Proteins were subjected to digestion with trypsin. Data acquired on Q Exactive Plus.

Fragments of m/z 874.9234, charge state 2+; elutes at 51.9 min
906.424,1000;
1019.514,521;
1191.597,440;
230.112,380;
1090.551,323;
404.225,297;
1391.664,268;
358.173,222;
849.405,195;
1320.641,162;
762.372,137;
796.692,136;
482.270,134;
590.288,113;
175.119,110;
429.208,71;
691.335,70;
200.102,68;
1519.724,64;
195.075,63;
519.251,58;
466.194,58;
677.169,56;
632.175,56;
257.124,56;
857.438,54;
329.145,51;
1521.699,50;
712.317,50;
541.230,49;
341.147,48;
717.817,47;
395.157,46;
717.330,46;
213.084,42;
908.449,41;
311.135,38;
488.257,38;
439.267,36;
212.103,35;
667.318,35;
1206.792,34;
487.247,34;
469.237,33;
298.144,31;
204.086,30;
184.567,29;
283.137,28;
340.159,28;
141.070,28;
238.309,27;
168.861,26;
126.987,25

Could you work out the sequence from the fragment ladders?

Since the precursor at m/z 874.9234 has charge 2+, its neutral mass is 1747.832 Da.

y series from the C-terminal end, starting value H2O + H+ (19.018):
y1 175.119: +156.101 = R
y3 404.225: +229.106 = perhaps Q + T (order unknown)
y4 519.251: +115.026 = D
y5 590.288: +71.037 = A
y6 691.335: +101.047 = T
y7 762.372: +71.037 = A
y8 849.405: +87.033 = S
y9 906.424: +57.019 = G
y10 1019.514: +113.090 = L/I
y11 1090.551: +71.037 = A
y12 1191.597: +101.046 = T
y13 1320.641: +129.044 = E
y14 1391.664: +71.023 = A
y15 1519.724: +128.060 = Q
Last y ion to whole peptide (MH+): 229.12 = perhaps Q + T (order unknown)

b ladder from the N-terminus, baseline proton = 1.007:
b2 230.112: +229.105 = perhaps Q + T (order unknown)
b3 358.173: +128.061 = Q
b4 429.208: +71.035 = A

Sequence with mass gaps: [gap 229.105]QAETALGSATAD[gap 229.106]R. L stands for leucine or isoleucine, which have the same mass.

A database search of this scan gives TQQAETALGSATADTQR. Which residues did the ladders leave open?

The gap of 229.105 is TQ, calculated 229.106.
The gap of 229.106 is TQ, calculated 229.106.
Its calculated mass is 1747.834 Da, and the precursor gives 1747.832.

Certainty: secure
Peak labels:
906.424  y(9)
1019.514  y(10)
1191.597  y(12)
230.112  b(2)
1090.551  y(11)
404.225  y(3)
1391.664  y(14)
358.173  b(3)
849.405  y(8)
1320.641  y(13)
762.372  y(7)
590.288  y(5)
175.119  y(1)
429.208  b(4)
691.335  y(6)
200.102  QA internal
1519.724  y(15)
519.251  y(4)
257.124  QQ internal
329.145  QAE internal
712.317  b(7)-18
541.230  b(5)-17
341.147  b(3)-17
213.084  b(2)-17
311.135  QAE-18 internal
212.103  b(2)-18
340.159  b(3)-18